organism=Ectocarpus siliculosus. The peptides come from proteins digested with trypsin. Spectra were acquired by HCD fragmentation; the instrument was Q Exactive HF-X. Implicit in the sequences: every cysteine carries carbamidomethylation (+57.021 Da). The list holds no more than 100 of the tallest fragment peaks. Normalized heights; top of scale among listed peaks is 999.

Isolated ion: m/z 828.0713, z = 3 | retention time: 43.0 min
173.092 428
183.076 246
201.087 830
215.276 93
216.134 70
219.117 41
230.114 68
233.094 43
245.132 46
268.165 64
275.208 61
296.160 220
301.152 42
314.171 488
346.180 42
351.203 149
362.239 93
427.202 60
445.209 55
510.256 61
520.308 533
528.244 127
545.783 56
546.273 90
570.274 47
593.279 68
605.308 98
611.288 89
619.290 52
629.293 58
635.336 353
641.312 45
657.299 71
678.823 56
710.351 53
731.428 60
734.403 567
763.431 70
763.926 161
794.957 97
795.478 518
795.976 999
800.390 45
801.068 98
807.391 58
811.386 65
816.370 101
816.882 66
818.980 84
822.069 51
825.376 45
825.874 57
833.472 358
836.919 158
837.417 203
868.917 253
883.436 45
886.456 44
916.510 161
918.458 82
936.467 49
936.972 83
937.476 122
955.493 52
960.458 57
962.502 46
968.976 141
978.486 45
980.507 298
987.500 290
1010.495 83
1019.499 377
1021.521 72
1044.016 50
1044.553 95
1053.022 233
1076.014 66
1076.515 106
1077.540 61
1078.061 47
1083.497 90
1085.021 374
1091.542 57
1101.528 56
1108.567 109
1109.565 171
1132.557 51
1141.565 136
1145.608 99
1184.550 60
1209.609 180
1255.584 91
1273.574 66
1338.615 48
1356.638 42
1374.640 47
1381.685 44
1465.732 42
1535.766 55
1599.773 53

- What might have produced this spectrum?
  EALMTTVHAM(ox)TATQM(ox)VVDGTSKK (99%)

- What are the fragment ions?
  {"y2": 275.21, "y3": 362.24, "y5": 520.31, "y6": 635.34, "y7": 734.40, "y8": 833.47, "y9": 980.51, "y10": 1108.57, "y11": 1209.61, "y11++": 605.31, "y15": 1599.77, "y15++": 800.39, "y16++": 868.92, "y17++": 918.46, "y18++": 968.98, "y19++": 1019.50, "y20++": 1085.02, "y21++": 1141.57, "b2": 201.09, "b3": 314.17, "b4": 445.21, "b8": 883.44, "b13": 1374.64, "b15++": 825.38, "y9-CH4SO": 916.51, "y9-H2O": 962.50, "y10-NH3": 1091.54, "y10-H2O++": 545.78, "y10-NH3++": 546.27, "y11-CH4SO": 1145.61, "y15-CH4SO": 1535.77, "y16-CH4SO++": 836.92, "y17-CH4SO++": 886.46, "y18-CH4SO++": 936.97, "y18-NH3++": 960.46, "y19-CH4SO++": 987.50, "y19-H2O++": 1010.50, "y20-CH4SO++": 1053.02, "y20-H2O++": 1076.01, "y20-NH3++": 1076.52, "y21-CH4SO++": 1109.57, "y21-H2O++": 1132.56, "b2-H2O": 183.08, "b3-H2O": 296.16, "b4-H2O": 427.20, "b5-H2O": 528.24, "b6-H2O": 629.29, "b9-H2O": 936.47, "b10-H2O": 1083.50, "b11-H2O": 1184.55, "b12-H2O": 1255.58, "b13-H2O": 1356.64, "b13-H2O++": 678.82, "b15-H2O++": 816.37, "a2": 173.09, "p-H2O+++": 822.07, "internal-SK": 216.13, "internal-TQ": 230.11, "internal-MT": 233.09, "internal-LM": 245.13, "internal-ATQ": 301.15, "internal-LMT": 346.18, "b15++ isotope": 825.87, "y16-CH4SO++ isotope": 837.42, "y18-CH4SO++ isotope": 937.48}

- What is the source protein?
  Glyceraldehyde-3-phosphate dehydrogenase (GAP, D7FSU9), residues 214 to 236.

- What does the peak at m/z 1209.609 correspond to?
  m/z 1209.609 is labelled y11, which refers to the last 11 residues (TQMVVDGTSKK), charge 1+.

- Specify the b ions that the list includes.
  b2, b3, b4, b8, b13 and b15.